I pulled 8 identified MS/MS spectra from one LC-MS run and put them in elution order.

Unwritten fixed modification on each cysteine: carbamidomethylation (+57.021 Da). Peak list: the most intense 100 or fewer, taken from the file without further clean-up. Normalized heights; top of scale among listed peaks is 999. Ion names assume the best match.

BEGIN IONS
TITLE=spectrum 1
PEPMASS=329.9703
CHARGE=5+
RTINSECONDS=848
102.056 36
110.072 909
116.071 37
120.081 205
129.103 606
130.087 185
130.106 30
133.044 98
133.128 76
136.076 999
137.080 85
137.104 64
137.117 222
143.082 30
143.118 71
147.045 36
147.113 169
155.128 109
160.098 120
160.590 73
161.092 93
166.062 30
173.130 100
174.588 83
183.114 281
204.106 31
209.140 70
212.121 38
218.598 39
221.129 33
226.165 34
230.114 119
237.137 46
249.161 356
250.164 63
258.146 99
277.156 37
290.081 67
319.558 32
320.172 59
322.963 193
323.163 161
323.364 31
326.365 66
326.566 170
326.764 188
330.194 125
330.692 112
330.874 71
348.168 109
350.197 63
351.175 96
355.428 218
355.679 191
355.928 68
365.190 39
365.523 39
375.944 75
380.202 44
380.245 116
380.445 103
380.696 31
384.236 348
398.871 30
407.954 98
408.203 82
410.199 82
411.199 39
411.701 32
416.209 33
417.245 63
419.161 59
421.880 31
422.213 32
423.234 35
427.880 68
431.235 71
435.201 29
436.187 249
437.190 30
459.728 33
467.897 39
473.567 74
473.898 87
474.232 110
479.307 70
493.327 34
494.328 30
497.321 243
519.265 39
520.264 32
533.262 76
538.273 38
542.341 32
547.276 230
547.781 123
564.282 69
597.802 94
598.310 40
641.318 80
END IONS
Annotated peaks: 102.056 imm. E, 110.072 imm. H, 120.081 imm. F, 129.103 y1-H2O, 130.087 y1-NH3, 130.106 y1-H2O iso1, 133.044 imm. C(cam), 147.113 y1, 174.588 b3-NH3 2+, 218.598 y3 2+, 258.146 y2-H2O, 326.365 parent-H2O 5+, 326.566 parent-NH3 5+, 326.764 parent-NH3 5+ iso1, 348.168 b3-NH3, 365.190 b3, 398.871 y9 3+, 419.161 y3-NH3, 427.880 y10 3+, 435.201 b4-NH3, 436.187 y3, 437.190 y3 iso1, 459.728 b8-NH3 2+, 473.567 y11 3+, 473.898 y11 3+ iso1, 474.232 internal-STER, 533.262 b9-NH3 2+, 538.273 y8-H2O 2+, 547.276 y8 2+, 547.781 y8 2+ iso1, 564.282 y4, 597.802 y9 2+, 641.318 y10 2+
Suggested sequence: QVHSTERPFKCEK
How sure: 99%
Alternatives: none found
Calculated monoisotopic mass: 1644.8042 Da
Error: +6.6 ppm
Share of listed intensity explained: 40%
Protein: Myc-associated zinc finger protein (MAZ, P56270)
Residues: 358-370
Neutral mass: 1644.815 Da

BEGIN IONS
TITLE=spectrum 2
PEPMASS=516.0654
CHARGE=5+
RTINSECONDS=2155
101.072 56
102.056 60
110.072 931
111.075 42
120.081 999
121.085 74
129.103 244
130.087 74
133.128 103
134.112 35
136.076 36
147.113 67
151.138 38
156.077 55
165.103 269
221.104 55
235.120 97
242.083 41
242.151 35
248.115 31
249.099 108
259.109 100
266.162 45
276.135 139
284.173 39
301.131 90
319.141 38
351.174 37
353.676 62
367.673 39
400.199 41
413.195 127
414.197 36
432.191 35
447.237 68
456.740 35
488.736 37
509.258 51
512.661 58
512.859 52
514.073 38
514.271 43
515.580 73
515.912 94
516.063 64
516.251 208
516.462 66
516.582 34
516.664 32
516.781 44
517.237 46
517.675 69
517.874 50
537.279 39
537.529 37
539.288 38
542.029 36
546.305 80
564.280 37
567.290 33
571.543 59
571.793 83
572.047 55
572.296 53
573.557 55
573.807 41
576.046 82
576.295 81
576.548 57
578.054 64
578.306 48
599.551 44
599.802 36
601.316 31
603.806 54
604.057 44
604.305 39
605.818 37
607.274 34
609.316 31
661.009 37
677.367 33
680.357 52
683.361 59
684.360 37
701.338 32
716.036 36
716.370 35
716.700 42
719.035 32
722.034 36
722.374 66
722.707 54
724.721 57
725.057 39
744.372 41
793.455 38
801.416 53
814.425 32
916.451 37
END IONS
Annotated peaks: 101.072 imm. Q, 102.056 imm. E, 110.072 imm. H, 111.075 imm. H iso1, 120.081 imm. F, 121.085 imm. F iso1, 129.103 y1-H2O, 130.087 y1-NH3, 136.076 imm. Y, 147.113 y1, 235.120 internal-HP, 259.109 b2-NH3, 266.162 y2-H2O, 276.135 b2, 284.173 y2, 301.131 internal-YH, 319.141 internal-NGF, 367.673 b6 2+, 400.199 internal-HVY, 413.195 b3, 414.197 b3 iso1, 432.191 b7 2+, 447.237 y3, 456.740 y7 2+, 488.736 b8 2+, 512.661 parent-NH3 5+, 512.859 parent-NH3 5+ iso1, 516.063 parent 5+, 546.305 y4, 564.280 internal-PSHEL, 677.367 internal-PSHELL, 683.361 y5, 684.360 y5 iso1, 722.034 y18 3+, 722.374 y18 3+ iso1, 722.707 y18 3+ iso2, 744.372 y12 2+
Suggested sequence: FQHPSHELLKENGFTQHVYHK
How sure: 99%
Alternatives: none found
Calculated monoisotopic mass: 2575.2720 Da
Error: +7.2 ppm
Share of listed intensity explained: 55%
Protein: La-related protein 1 (LARP1, Q6PKG0)
Residues: 872-892
Neutral mass: 2575.291 Da

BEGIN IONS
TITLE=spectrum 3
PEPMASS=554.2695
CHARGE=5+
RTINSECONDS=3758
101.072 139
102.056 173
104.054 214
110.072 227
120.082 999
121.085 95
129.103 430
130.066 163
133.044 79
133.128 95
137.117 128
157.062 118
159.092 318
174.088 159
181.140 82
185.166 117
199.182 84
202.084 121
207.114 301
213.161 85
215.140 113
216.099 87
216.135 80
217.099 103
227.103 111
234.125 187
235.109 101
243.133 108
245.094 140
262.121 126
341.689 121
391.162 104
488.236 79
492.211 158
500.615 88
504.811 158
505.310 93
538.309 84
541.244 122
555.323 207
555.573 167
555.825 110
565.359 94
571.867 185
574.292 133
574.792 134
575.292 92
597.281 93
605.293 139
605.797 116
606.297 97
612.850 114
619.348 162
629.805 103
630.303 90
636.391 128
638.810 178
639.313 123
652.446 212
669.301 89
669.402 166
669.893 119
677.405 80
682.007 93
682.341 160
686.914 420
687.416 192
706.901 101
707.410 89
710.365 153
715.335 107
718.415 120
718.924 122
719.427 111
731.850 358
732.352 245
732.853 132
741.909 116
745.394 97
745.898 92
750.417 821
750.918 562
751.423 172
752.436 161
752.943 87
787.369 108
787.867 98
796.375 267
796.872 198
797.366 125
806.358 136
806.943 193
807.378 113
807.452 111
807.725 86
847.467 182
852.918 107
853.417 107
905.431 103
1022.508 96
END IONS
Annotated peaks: 101.072 imm. Q, 102.056 imm. E, 110.072 imm. H, 120.082 imm. F, 121.085 imm. F iso1, 129.103 y1-H2O, 133.044 imm. C(cam), 159.092 imm. W, 174.088 a2, 202.084 b2, 216.135 y2-H2O, 262.121 y4-H2O 2+, 488.236 y11 3+, 541.244 y4, 574.292 y9 2+, 574.792 y9 2+ iso1, 575.292 y9 2+ iso2, 629.805 y10-H2O 2+, 630.303 y10-H2O 2+ iso1, 638.810 y10 2+, 639.313 y10 2+ iso1, 669.301 y5, 682.007 y16 3+, 682.341 y16 3+ iso1, 731.850 y11 2+, 732.352 y11 2+ iso1, 732.853 y11 2+ iso2, 787.369 y12-H2O 2+, 787.867 y12-H2O 2+ iso1, 796.375 y12 2+, 796.872 y12 2+ iso1, 806.358 y6, 852.918 y13 2+, 853.417 y13 2+ iso1, 905.431 y7, 1022.508 y16 2+
Suggested sequence: NSFCSKPEILEWENKVHQFCSK
How sure: 99%
Alternatives: none found
Calculated monoisotopic mass: 2766.2894 Da
Error: +7.8 ppm
Share of listed intensity explained: 39%
Protein: Zinc finger MYM-type protein 2 (ZMYM2, Q9UBW7)
Residues: 644-665
Neutral mass: 2766.311 Da

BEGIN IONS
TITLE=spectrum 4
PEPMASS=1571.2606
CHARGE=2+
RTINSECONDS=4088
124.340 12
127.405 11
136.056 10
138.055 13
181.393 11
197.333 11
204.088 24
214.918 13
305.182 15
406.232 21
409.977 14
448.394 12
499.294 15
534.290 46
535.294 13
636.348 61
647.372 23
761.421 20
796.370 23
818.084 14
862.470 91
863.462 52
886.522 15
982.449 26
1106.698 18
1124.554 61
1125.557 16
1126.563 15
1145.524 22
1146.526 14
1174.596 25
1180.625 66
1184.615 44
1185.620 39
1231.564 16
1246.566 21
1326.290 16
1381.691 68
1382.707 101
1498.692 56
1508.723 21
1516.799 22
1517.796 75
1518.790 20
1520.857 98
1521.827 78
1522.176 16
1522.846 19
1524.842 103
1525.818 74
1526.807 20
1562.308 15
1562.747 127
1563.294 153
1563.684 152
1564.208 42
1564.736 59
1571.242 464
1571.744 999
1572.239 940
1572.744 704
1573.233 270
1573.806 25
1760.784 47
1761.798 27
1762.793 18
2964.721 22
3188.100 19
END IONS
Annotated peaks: 305.182 y3, 406.232 y4, 499.294 b5, 534.290 y5, 535.294 y5 iso1, 636.348 b6, 647.372 y6, 761.421 y7, 796.370 b7, 862.470 y8, 982.449 b8, 1124.554 y10, 1125.557 y10 iso1, 1126.563 y10 iso2, 1145.524 b9, 1146.526 b9 iso1, 1246.566 b10, 1381.691 y13, 1498.692 y27-NH3 2+, 1562.747 parent-NH3 2+, 1571.242 parent 2+, 1571.744 parent 2+ iso1, 1572.239 parent 2+ iso2, 1572.744 parent 2+ iso3, 1760.784 b15, 1761.798 b15 iso1, 1762.793 b15 iso2
Suggested sequence: KGDVVHCWYTGTLQDGTVFDTNIQTSAK
How sure: 99%
Alternatives: none found
Calculated monoisotopic mass: 3140.4873 Da
Error: +6.2 ppm
Share of listed intensity explained: 68%
Protein: Peptidyl-prolyl cis-trans isomerase FKBP3 (FKBP3, Q00688)
Residues: 127-154
Neutral mass: 3140.507 Da

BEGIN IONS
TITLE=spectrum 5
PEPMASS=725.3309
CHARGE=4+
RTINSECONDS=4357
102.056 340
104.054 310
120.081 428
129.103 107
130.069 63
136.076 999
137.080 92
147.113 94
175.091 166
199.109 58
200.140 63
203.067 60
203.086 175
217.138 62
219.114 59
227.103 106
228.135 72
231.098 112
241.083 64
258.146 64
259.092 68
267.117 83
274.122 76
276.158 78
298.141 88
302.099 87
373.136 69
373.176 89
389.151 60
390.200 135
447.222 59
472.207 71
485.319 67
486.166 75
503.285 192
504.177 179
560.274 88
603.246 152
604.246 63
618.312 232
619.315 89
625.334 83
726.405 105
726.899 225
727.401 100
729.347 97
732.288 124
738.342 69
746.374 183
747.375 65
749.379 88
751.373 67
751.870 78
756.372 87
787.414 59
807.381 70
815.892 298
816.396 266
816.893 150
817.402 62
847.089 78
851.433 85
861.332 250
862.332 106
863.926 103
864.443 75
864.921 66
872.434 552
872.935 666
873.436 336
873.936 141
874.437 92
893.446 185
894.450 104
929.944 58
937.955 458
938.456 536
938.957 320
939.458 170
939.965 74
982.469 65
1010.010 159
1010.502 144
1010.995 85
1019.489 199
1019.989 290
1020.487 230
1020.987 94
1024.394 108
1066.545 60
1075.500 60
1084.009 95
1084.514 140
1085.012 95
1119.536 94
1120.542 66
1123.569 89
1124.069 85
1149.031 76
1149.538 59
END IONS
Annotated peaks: 102.056 imm. E, 104.054 imm. M, 120.081 imm. F, 129.103 y1-H2O, 130.069 y2-NH3 2+, 136.076 imm. Y, 137.080 imm. Y iso1, 147.113 y1, 175.091 a2, 199.109 internal-PE-CO, 200.140 internal-LN-CO, 203.086 b2, 227.103 internal-PE, 228.135 internal-LN, 231.098 internal-EE-CO, 241.083 internal-EE-H2O, 258.146 y2-H2O, 259.092 internal-EE, 274.122 b3, 276.158 y2, 302.099 internal-ADD, 373.136 internal-AADD, 373.176 y3-NH3, 389.151 b4, 390.200 y3, 447.222 y7 2+, 472.207 internal-DLNE, 486.166 b5-H2O, 503.285 y4, 504.177 b5, 560.274 y9 2+, 603.246 b6, 604.246 b6 iso1, 618.312 y5, 619.315 y5 iso1, 729.347 y6-NH3, 732.288 b7, 746.374 y6, 747.375 y6 iso1, 751.373 y12 2+, 751.870 y12 2+ iso1, 807.381 y13-NH3 2+, 815.892 y13 2+, 816.396 y13 2+ iso1, 816.893 y13 2+ iso2, 817.402 y13 2+ iso3, 861.332 b8, 862.332 b8 iso1, 863.926 y14-NH3 2+, 872.434 y14 2+, 872.935 y14 2+ iso1, 873.436 y14 2+ iso2, 873.936 y14 2+ iso3, 893.446 y7, 894.450 y7 iso1, 937.955 y15 2+, 938.456 y15 2+ iso1, 938.957 y15 2+ iso2, 939.458 y15 2+ iso3, 1019.489 y16 2+, 1019.989 y16 2+ iso1, 1020.487 y16 2+ iso2, 1020.987 y16 2+ iso3, 1024.394 b9, 1075.500 y17-NH3 2+, 1084.009 y17 2+, 1084.514 y17 2+ iso1, 1085.012 y17 2+ iso2, 1119.536 y9, 1120.542 y9 iso1
Suggested sequence: MAADDVEEYMIERPEPEFQDLNEK
How sure: 99%
Alternatives: none found
Calculated monoisotopic mass: 2897.2735 Da
Error: +7.2 ppm
Share of listed intensity explained: 82%
Protein: Programmed cell death protein 10 (PDCD10, Q9BUL8)
Residues: 83-106
Neutral mass: 2897.294 Da

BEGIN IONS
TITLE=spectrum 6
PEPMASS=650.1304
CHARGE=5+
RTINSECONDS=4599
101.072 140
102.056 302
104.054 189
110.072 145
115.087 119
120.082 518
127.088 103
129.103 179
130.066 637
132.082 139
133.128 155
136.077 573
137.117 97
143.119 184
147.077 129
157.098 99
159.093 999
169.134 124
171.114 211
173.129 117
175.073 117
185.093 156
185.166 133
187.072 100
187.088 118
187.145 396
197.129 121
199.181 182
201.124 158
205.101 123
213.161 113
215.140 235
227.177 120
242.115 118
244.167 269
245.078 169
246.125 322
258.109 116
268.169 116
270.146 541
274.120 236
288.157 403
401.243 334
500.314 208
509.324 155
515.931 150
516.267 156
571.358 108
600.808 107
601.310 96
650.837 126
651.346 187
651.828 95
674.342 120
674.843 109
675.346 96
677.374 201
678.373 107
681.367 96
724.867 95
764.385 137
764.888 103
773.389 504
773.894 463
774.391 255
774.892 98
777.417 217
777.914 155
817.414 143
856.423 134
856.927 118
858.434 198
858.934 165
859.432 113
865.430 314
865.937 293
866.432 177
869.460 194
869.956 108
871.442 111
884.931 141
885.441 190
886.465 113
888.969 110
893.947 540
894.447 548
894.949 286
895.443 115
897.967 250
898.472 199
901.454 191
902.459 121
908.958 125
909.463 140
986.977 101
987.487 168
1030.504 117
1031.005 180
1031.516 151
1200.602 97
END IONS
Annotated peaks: 102.056 imm. E, 110.072 imm. H, 120.082 imm. F, 129.103 y1-H2O, 136.077 imm. Y, 143.119 internal-VA-CO, 147.077 a2, 157.098 internal-PS-CO, 159.093 imm. W, 171.114 internal-VA, 173.129 internal-SI-CO, 175.073 b2, 185.093 internal-PS, 185.166 internal-IV-CO, 187.072 internal-AD, 187.145 internal-TI-CO, 197.129 internal-TI-H2O, 199.181 internal-II-CO, 201.124 internal-SI, 213.161 internal-IV, 215.140 internal-TI, 227.177 internal-II, 242.115 internal-GPS, 244.167 y2, 245.078 internal-DE, 246.125 internal-SW-CO, 258.109 internal-AAD, 270.146 b3-H2O, 274.120 internal-SW, 288.157 b3, 401.243 b4, 500.314 b5, 509.324 y4, 515.931 y14 3+, 516.267 y14 3+ iso1, 600.808 y11 2+, 601.310 y11 2+ iso1, 674.342 y12 2+, 674.843 y12 2+ iso1, 675.346 y12 2+ iso2, 681.367 y6, 724.867 y13 2+, 764.385 y14-H2O 2+, 764.888 y14-H2O 2+ iso1, 773.389 y14 2+, 773.894 y14 2+ iso1, 774.391 y14 2+ iso2, 774.892 y14 2+ iso3, 856.423 y16-H2O 2+, 856.927 y16-H2O 2+ iso1, 865.430 y16 2+, 865.937 y16 2+ iso1, 866.432 y16 2+ iso2, 884.931 y17-H2O 2+, 885.441 y17-NH3 2+, 886.465 b9, 893.947 y17 2+, 894.447 y17 2+ iso1, 894.949 y17 2+ iso2, 895.443 y17 2+ iso3, 901.454 y8, 902.459 y8 iso1, 986.977 y18 2+, 1030.504 y19 2+, 1031.005 y19 2+ iso1, 1031.516 y19 2+ iso2, 1200.602 y11
Suggested sequence: SSIIVAADESTISWGPSPTFGELGYGDHKPK
How sure: 99%
Alternatives: none found
Calculated monoisotopic mass: 3245.5881 Da
Error: +8.5 ppm
Share of listed intensity explained: 74%
Protein: Protein RCC2 (RCC2, Q9P258)
Residues: 440-470
Neutral mass: 3245.616 Da

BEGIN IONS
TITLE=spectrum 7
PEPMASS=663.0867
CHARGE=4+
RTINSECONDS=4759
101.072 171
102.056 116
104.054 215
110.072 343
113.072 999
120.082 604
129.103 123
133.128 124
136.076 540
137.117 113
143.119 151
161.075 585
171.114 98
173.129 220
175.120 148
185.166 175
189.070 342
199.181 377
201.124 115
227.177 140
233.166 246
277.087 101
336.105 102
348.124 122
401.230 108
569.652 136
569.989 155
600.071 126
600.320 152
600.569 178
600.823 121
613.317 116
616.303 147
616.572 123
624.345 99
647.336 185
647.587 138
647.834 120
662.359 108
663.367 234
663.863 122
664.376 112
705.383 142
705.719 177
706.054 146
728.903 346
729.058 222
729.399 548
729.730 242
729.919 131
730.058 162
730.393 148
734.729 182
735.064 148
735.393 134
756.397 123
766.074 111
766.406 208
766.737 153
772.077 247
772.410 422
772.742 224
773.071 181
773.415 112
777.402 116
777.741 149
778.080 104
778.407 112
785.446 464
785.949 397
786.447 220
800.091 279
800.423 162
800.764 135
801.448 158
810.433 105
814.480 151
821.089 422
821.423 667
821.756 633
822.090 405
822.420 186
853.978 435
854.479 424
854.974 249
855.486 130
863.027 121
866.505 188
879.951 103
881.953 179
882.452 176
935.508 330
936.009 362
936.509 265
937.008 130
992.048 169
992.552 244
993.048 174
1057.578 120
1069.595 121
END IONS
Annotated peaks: 102.056 imm. E, 104.054 imm. M, 110.072 imm. H, 136.076 imm. Y, 161.075 a2, 175.120 y1, 189.070 b2, 336.105 b3, 348.124 internal-M(+15.99)EA, 401.230 y7 2+, 569.652 y15 3+, 569.989 y15 3+ iso1, 705.383 y18 3+, 705.719 y18 3+ iso1, 706.054 y18 3+ iso2, 728.903 y13 2+, 729.058 y19 3+, 729.399 y19 3+ iso1, 729.730 y19 3+ iso2, 730.058 y19 3+ iso3, 772.077 y20 3+, 772.410 y20 3+ iso1, 772.742 y20 3+ iso2, 773.071 y20 3+ iso3, 785.446 y14 2+, 785.949 y14 2+ iso1, 786.447 y14 2+ iso2, 801.448 y7, 821.089 y21 3+, 821.423 y21 3+ iso1, 821.756 y21 3+ iso2, 822.090 y21 3+ iso3, 853.978 y15 2+, 854.479 y15 2+ iso1, 854.974 y15 2+ iso2, 935.508 y16 2+, 936.009 y16 2+ iso1, 936.509 y16 2+ iso2, 937.008 y16 2+ iso3, 992.048 y17 2+, 992.552 y17 2+ iso1, 993.048 y17 2+ iso2, 1057.578 y18 2+
Suggested sequence: GMM(+15.99)EAMLYHIMTRPGIPESSLLR
How sure: 85%
Alternatives: GMMEAM(+15.99)LYHIMTRPGIPESSLLR (5%)
Same sequence; the site is what is uncertain.
Calculated monoisotopic mass: 2648.2947 Da
Error: +8.7 ppm
Share of listed intensity explained: 56%
Protein: General transcription factor 3C polypeptide 1 (GTF3C1, Q12789)
Residues: 2001-2023
Neutral mass: 2648.318 Da

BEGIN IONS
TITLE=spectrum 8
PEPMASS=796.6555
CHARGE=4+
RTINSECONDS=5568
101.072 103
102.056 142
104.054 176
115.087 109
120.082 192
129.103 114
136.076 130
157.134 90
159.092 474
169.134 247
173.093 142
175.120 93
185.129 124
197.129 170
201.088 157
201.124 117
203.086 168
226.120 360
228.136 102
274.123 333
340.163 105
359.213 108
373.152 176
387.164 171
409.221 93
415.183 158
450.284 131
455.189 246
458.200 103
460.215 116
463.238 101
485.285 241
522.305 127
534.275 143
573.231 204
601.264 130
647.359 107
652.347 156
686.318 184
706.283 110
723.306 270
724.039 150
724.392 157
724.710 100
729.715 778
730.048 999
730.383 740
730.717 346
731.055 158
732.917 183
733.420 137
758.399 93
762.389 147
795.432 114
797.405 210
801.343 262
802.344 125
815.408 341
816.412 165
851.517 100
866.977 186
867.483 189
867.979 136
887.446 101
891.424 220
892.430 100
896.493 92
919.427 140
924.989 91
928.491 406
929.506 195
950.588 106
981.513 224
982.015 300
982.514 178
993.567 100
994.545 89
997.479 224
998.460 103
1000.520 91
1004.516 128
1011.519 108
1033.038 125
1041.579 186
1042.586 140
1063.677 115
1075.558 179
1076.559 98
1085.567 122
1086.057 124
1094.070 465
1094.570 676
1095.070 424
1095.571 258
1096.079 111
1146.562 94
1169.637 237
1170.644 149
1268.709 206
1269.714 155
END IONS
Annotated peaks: 101.072 imm. Q, 102.056 imm. E, 120.082 imm. F, 136.076 imm. Y, 159.092 imm. W, 169.134 internal-PV-CO, 173.093 a2, 175.120 y1, 197.129 internal-PV, 201.088 b2, 226.120 internal-PQ, 228.136 internal-VQ, 340.163 internal-PQN, 373.152 internal-WAD, 387.164 b3, 415.183 internal-ADID, 450.284 y3, 455.189 internal-PQND, 573.231 b5, 652.347 y5, 686.318 b6, 729.715 y19 3+, 730.048 y19 3+ iso1, 730.383 y19 3+ iso2, 730.717 y19 3+ iso3, 732.917 y12 2+, 733.420 y12 2+ iso1, 801.343 b7, 802.344 b7 iso1, 815.408 y6, 816.412 y6 iso1, 866.977 y15 2+, 867.483 y15 2+ iso1, 867.979 y15 2+ iso2, 928.491 y7, 981.513 y17 2+, 982.015 y17 2+ iso1, 982.514 y17 2+ iso2, 1041.579 y8, 1042.586 y8 iso1, 1094.070 y19 2+, 1094.570 y19 2+ iso1, 1095.070 y19 2+ iso2, 1095.571 y19 2+ iso3, 1169.637 y9, 1170.644 y9 iso1, 1268.709 y10, 1269.714 y10 iso1
Suggested sequence: AEWADIDPVPQNDGPNPVVQIIYSDKFR
How sure: 99%
Alternatives: none found
Calculated monoisotopic mass: 3182.5673 Da
Error: +8.0 ppm
Share of listed intensity explained: 64%
Protein: Protein farnesyltransferase/geranylgeranyltransferase type-1 subunit alpha (FNTA, P49354)
Residues: 70-97
Neutral mass: 3182.593 Da

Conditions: Source organism: Homo sapiens. Sample details: extract: whole proteome; method: triplex SILAC (light/medium/heavy), basic reversed-phase fractionation, Q Exactive; silac mix: light DMSO, medium lenalidomide 1 uM, heavy lenalidomide 10 uM; fraction: 14. For digestion, trypsin was used. Fragmented by HCD.